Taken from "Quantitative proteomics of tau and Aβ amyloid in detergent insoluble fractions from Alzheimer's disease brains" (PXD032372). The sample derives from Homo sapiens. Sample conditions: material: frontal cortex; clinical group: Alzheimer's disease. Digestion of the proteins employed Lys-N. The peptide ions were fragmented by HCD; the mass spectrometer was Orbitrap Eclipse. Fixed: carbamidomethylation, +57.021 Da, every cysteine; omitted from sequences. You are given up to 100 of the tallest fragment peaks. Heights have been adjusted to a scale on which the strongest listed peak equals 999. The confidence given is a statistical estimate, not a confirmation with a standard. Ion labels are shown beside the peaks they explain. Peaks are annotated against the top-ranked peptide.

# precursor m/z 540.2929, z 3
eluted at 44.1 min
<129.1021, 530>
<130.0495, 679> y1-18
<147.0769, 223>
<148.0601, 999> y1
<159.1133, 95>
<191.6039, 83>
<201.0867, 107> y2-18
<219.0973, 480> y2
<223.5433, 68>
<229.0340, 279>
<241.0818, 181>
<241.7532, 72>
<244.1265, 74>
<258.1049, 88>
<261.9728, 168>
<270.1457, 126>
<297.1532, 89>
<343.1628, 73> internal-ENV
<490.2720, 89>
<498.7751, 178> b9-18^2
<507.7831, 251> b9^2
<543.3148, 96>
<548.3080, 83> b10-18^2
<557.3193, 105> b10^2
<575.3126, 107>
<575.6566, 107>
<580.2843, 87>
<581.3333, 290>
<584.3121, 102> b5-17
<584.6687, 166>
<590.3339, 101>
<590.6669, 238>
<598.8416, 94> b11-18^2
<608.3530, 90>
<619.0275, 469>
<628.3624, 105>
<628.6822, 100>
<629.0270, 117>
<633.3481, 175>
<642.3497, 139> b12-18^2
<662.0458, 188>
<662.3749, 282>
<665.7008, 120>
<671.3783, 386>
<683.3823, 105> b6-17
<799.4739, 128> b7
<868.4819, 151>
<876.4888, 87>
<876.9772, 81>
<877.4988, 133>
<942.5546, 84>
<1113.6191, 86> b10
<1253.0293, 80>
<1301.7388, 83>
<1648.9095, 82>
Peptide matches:
1) KTKENVVQSVTSVAE, high
Modified residues: none | Chemical formula: C68H119N19O26 | Monoisotopic mass: 1617.8574 Da | Error: -0.3 ppm | Share of listed intensity explained: 37% | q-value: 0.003 | Species: Homo sapiens